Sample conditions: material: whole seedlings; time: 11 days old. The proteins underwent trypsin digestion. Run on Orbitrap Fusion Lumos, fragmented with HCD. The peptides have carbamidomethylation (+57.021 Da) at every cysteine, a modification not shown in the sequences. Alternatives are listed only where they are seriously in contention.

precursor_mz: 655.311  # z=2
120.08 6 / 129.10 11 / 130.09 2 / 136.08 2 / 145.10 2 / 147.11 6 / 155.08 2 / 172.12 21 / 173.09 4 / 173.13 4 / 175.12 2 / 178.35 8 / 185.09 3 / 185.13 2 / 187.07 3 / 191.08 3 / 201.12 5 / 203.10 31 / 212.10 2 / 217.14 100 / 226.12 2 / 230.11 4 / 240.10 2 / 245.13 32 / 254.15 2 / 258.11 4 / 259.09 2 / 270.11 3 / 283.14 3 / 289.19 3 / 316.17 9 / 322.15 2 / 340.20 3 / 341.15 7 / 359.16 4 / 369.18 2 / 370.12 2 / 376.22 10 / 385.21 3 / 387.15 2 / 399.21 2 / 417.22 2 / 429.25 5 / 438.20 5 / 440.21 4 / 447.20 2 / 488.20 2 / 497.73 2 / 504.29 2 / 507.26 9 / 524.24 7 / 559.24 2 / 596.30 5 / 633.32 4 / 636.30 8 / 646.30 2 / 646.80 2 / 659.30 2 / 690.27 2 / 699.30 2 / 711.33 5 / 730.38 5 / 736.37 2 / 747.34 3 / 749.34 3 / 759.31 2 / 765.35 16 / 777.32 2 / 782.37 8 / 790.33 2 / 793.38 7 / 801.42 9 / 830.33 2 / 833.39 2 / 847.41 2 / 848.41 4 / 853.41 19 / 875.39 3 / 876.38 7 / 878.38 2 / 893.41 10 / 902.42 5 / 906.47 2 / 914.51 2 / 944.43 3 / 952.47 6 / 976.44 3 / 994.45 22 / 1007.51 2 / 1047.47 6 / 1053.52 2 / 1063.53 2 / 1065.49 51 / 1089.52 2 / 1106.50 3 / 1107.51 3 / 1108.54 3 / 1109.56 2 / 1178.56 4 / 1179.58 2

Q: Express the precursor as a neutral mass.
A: 1308.607 Da = 2 × (m/z − 1.00728).

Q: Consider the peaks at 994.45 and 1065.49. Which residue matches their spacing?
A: The gap amounts to 71.04; the matching residue is alanine (A) at residue mass 71.04.

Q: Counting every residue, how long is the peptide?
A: The peptide is 12 residues long.

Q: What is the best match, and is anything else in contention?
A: MIATQEEMSAAK
Chance of being right: 99%

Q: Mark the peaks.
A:
| m/z | ion |
|---|---|
| 129.10 | y1-H2O |
| 130.09 | y1-NH3 |
| 145.10 | internal AT-CO |
| 147.11 | y1 |
| 155.08 | internal AT-H2O |
| 173.09 | internal AT |
| 185.13 | internal IA |
| 201.12 | y2-NH3 |
| 212.10 | internal TQ-H2O |
| 217.14 | a2 |
| 230.11 | internal TQ |
| 245.13 | b2 |
| 259.09 | internal EE |
| 289.19 | y3 |
| 316.17 | b3 |
| 376.22 | y4 |
| 387.15 | internal QEE |
| 399.21 | b4-H2O |
| 417.22 | b4 |
| 438.20 | y8-H2O 2+ |
| 447.20 | y8 2+ |
| 488.20 | internal TQEE |
| 497.73 | y9 2+ |
| 507.26 | y5 |
| 524.24 | y10-H2O 2+ |
| 636.30 | y6 |
| 646.30 | precursor-H2O 2+ |
| 646.80 | precursor-NH3 2+ |
| 747.34 | y7-H2O |
| 765.35 | y7 |
| 875.39 | y8-H2O |
| 876.38 | y8-NH3 |
| 893.41 | y8 |
| 976.44 | y9-H2O |
| 994.45 | y9 |
| 1047.47 | y10-H2O |
| 1065.49 | y10 |
Probably co-isolated: ADATVAADGSGTFK/2 at m/z 655.82, with b2 187.07, b3 258.11, b4 359.16, y6 596.30, y7 711.33, y8 782.37, y9 853.41, y10 952.47, y11 1053.52